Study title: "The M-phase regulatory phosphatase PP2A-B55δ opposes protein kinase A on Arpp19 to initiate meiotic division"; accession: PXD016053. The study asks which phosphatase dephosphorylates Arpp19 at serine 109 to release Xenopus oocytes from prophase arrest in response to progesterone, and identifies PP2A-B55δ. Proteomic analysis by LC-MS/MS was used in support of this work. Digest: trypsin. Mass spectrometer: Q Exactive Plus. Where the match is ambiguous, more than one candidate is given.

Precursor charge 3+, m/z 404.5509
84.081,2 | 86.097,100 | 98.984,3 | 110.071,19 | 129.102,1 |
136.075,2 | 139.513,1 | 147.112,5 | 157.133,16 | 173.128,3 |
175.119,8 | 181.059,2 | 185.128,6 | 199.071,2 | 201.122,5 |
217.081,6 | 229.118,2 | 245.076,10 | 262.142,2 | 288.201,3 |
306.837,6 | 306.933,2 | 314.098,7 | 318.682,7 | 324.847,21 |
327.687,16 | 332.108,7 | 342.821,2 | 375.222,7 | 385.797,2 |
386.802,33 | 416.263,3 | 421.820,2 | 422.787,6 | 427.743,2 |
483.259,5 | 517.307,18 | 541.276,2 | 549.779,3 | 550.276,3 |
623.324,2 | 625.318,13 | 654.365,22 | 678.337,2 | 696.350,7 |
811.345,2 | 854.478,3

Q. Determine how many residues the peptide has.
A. Length: 10 residues.

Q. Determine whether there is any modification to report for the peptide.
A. No.

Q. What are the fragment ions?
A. Imm-L/I at 86.097; Imm-H at 110.071; y1 at 175.119; int. ES-H2O at 199.071; a2 at 201.122; int. ES at 217.081; b2 at 229.118; int. DE at 245.076; y2 at 288.201; int. DES-H2O at 314.098; y5-H2O^2+ at 318.682; y5^2+ at 327.687; int. DES at 332.108; y6-H2O^2+ at 375.222; y3 at 416.263; y7^2+ at 427.743; y8-H2O^2+ at 483.259; y4 at 517.307; y9^2+ at 549.779; y9^2+ M+1 at 550.276; y5 at 654.365; y7 at 854.478

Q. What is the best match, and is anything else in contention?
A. IDESIHTQLR - near certain, 99%

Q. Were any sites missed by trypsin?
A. Count: 0.

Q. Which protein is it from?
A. Eukaryotic translation initiation factor 3 subunit L (eif3l, Q8AVJ0), residues 380 to 389 (not unique: other genes encoding it, 1).